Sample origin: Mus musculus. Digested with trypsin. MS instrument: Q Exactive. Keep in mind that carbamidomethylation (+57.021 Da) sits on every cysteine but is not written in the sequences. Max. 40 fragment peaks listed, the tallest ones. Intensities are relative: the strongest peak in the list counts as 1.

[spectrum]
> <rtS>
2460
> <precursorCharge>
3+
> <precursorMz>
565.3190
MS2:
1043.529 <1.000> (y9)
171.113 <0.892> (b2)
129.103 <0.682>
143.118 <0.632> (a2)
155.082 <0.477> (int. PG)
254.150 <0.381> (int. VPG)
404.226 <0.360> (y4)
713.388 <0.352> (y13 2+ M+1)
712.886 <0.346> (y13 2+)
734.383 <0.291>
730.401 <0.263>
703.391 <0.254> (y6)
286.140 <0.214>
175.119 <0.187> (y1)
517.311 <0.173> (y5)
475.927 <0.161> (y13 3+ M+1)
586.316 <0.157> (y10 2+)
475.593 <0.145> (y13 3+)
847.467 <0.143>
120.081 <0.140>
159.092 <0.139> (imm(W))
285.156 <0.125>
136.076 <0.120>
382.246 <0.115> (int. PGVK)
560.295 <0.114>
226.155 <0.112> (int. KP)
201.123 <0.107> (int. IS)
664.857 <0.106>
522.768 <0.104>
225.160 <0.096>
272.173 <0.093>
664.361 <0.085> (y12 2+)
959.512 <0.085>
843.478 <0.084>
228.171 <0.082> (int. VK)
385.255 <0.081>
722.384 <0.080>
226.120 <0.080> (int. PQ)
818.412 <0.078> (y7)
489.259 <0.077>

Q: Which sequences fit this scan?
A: AVVPGVKPQDWISAAR
How sure: 0.99
Alternatives: nothing close